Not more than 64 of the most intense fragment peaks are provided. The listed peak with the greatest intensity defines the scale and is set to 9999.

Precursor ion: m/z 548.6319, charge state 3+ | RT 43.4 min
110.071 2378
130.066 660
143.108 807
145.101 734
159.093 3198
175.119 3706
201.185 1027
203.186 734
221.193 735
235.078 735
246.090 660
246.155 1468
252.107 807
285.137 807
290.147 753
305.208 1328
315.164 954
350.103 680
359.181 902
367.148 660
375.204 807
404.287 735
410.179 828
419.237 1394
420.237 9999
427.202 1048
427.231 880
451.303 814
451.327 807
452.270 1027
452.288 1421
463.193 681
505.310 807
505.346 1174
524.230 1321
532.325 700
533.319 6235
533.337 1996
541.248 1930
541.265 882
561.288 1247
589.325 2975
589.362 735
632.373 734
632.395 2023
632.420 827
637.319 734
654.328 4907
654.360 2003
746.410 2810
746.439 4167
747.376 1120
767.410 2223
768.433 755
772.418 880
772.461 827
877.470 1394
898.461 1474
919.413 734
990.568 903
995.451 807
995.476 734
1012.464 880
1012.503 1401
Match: (+304.21)-DIVNMLLNHDR
Est. probability: 0.99
PTMs: an iTRAQ 8-plex tag on the N-terminus | Formula: C63[13C]7H118N21[15N]O21S | Precursor error: -1.8 ppm | Share of listed intensity explained: 51% | Backbone bonds with an ion: 10 of 10 | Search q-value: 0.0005 | Species: Felis catus | Stretches of unproven order: none
Fragment ions: 175.119: y1+ +R, 290.147: y2+ +D, 427.202: y3+ +H, 541.248: y4+ +N, 654.328: y5+ +L, 767.410: y6+ +L, 898.461: y7+ +M, 1012.503: y8+ +N, 420.237: b1+ +(+304.21)-D, 533.319: b2+ +I, 632.395: b3+ +V, 746.439: b4+ +N, 877.470: b5+ +M, 990.568: b6+ +L, 410.179: y3-NH3+, 524.230: y4-NH3+, 375.204: y6-H2O++, 995.476: y8-NH3+, 246.090: int NM, 252.107: int NH, 110.071: immonium H

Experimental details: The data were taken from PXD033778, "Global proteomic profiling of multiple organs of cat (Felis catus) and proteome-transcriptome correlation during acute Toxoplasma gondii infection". Species of origin: Felis catus. Conditions of this sample: time: 7 days post-infection. Enzyme used for proteolysis: trypsin. Instrument for these spectra: TripleTOF 5600.